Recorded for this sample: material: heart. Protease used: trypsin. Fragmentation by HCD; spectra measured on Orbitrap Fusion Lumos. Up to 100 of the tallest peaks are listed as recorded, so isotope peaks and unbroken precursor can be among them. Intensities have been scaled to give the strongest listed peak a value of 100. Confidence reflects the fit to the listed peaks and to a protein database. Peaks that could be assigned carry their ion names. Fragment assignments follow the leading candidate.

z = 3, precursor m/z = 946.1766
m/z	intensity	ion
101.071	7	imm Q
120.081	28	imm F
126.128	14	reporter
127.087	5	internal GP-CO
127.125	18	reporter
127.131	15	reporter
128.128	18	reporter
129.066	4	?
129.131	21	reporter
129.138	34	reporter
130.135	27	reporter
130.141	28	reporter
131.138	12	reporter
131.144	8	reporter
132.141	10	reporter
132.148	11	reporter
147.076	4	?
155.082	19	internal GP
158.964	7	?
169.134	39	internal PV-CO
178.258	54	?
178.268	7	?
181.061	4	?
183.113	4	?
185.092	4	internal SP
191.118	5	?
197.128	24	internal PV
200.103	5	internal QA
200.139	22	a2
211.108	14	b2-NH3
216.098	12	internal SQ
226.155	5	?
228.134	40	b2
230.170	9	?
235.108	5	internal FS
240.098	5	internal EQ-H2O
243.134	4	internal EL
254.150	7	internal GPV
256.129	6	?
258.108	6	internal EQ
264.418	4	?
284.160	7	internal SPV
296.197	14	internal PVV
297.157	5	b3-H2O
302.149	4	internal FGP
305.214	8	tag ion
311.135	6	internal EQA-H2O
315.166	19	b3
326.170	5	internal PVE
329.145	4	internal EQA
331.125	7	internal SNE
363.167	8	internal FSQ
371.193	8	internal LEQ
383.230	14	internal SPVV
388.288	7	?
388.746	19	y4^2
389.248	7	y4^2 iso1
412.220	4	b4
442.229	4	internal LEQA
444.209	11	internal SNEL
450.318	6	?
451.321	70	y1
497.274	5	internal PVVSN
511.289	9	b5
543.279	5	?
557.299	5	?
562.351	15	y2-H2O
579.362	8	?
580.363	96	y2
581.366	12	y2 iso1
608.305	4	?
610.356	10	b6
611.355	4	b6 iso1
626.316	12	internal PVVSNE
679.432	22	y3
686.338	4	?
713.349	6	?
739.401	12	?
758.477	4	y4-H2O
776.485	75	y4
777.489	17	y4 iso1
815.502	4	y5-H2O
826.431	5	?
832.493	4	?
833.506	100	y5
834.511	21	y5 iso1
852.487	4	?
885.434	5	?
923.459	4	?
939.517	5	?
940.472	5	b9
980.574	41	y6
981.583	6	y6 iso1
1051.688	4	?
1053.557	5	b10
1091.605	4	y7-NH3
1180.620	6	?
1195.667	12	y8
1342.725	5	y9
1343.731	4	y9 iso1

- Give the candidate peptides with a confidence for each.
  1. NLSPVVSNELLEQAFSQFGPVEK[+304.2071] (high, 99%)